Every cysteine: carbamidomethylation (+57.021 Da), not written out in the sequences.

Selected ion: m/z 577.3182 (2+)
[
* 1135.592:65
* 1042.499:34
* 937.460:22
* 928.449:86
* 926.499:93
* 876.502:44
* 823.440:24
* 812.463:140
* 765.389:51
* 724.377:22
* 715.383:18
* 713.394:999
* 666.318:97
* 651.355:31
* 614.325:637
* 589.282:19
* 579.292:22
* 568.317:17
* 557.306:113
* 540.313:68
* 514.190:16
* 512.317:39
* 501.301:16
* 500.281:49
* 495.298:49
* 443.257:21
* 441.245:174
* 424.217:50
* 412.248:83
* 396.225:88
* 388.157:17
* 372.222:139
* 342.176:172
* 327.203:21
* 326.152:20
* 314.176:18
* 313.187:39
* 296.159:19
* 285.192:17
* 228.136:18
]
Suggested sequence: AGVNVVGGGAPGAK, 0.99
Modifications: none
Monoisotopic mass: 1152.6251 Da
Mass error: -2.8 ppm
Measured neutral mass: 1152.622 Da
Cleavage: one end was not made by the enzyme
Order taken from the database: A1-V3, P11-K14
Ion assignments:
| m/z | ion |
|---|---|
| 372.222 | y(4) |
| 443.257 | y(5) |
| 500.281 | y(6) |
| 557.306 | y(7) |
| 614.325 | y(8) |
| 713.394 | y(9) |
| 812.463 | y(10) |
| 926.499 | y(11) |
| 228.136 | b(3) |
| 342.176 | b(4) |
| 441.245 | b(5) |
| 540.313 | b(6) |
| 424.217 | b(5)-NH3 |
| 765.389 | b(10)-NH3 |
| 512.317 | a(6) |
| 568.317 | parent-H2O++ |
| 313.187 | internal VNV |

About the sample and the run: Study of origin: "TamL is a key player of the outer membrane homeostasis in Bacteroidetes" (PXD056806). This one is from Flavobacterium johnsoniae. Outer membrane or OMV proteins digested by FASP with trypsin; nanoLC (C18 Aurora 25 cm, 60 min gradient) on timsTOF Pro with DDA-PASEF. The protease used was trypsin. Instrument: timsTOF Pro.